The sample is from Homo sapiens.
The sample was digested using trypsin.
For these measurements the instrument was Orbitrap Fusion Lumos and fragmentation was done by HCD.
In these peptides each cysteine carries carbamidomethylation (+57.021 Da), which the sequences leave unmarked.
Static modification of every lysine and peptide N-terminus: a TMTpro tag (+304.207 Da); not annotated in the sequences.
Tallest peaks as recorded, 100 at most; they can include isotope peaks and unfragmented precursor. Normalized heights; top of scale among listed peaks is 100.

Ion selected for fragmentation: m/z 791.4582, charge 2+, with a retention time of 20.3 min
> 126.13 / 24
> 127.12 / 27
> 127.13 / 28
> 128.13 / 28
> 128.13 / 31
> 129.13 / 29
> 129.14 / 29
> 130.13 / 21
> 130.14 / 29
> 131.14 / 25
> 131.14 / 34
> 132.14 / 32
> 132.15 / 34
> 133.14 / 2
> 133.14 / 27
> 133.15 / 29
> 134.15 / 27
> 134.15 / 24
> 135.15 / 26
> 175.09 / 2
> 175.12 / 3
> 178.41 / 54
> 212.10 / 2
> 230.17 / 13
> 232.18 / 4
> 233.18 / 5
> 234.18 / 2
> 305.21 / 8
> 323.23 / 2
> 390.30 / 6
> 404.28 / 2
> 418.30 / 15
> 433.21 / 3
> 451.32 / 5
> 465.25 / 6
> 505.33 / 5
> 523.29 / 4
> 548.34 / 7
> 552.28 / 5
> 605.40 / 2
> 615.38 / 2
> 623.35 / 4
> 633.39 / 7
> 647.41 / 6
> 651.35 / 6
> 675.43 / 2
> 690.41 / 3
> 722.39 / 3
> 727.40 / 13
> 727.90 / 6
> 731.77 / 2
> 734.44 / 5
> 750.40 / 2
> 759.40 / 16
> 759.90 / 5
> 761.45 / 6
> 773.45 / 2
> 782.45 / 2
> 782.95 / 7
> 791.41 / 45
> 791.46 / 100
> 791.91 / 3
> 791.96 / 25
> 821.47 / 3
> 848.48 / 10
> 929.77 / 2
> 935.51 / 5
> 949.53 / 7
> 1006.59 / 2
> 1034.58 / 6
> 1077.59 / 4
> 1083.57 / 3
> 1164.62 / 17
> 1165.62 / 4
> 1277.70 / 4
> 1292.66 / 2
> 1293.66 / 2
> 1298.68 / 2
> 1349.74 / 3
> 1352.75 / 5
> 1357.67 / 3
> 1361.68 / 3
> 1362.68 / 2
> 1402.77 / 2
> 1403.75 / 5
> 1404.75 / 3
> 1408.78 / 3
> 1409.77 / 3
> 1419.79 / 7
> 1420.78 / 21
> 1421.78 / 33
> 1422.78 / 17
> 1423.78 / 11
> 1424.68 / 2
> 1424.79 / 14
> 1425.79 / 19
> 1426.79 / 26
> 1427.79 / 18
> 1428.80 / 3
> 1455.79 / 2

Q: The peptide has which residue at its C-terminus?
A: Lysine (K).

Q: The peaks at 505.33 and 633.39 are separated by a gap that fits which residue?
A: Gap of 128.06 observed, consistent with residue mass 128.06 for glutamine (Q).

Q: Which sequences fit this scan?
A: LSQTSNVD(-18.01)K
Confidence: 0.90
Runners-up: none

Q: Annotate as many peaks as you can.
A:
reporter 126.13
reporter 127.12
reporter 127.13
reporter 128.13
reporter 128.13
reporter 129.13
reporter 129.14
reporter 130.13
reporter 130.14
reporter 131.14
reporter 131.14
reporter 132.14
reporter 132.15
reporter 133.14
reporter 133.14
reporter 133.15
reporter 134.15
reporter 134.15
reporter 135.15
cleaved tag 305.21
a1 390.30
b1 418.30
y1 451.32
b2 505.33
y2 548.34
a3 605.40
b3-H2O 615.38
b3 633.39
y3 647.41
b4 734.44
y4 761.45
precursor-NH3²⁺ 782.95
precursor²⁺ 791.46
precursor²⁺ 13C 791.96
b5 821.47
y5 848.48
b6 935.51
y6 949.53
a7 1006.59
b7 1034.58
y7 1077.59
y8 1164.62
y8 13C 1165.62